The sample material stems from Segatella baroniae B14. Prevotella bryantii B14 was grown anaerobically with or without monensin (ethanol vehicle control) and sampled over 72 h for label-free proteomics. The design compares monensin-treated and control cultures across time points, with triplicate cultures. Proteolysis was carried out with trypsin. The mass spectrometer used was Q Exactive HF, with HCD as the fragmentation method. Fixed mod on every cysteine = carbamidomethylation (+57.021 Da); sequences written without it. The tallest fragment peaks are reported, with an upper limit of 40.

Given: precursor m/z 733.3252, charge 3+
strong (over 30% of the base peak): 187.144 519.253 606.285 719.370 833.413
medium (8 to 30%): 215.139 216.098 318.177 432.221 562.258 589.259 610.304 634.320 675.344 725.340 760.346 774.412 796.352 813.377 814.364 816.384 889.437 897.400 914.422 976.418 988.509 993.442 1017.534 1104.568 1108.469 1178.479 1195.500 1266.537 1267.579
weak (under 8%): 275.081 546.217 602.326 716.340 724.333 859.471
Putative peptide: TLTNTNDATASDCNLSSNGNK
How sure: confident, 99%
Modified residues: only the fixed ones
Calculated mass: 2196.9553 Da
From protein: OprO/OprP family protein (PBR_2217, D8DWY9)
Protein positions: 271-291
Organism: Segatella baroniae
Precursor neutral mass: 2196.954 Da
Order not fixed by the main ion series: T1-L2, T3-D7, A8-T9, G19-K21
Marked peaks:
y3: 318.18
y4: 432.22
y5: 519.25
y6: 606.29
y7: 719.37
y8: 833.41
y9: 993.44
y10: 1108.47
y11: 1195.50
y12: 1266.54
b2: 215.14
b7: 760.35
y6-17: 589.26
y8-17: 816.38
y9-17: 976.42
y11-17: 1178.48
b8-18: 813.38
b8-17: 814.36
b9-18: 914.42
a2: 187.14
TN internal: 216.10
CN internal: 275.08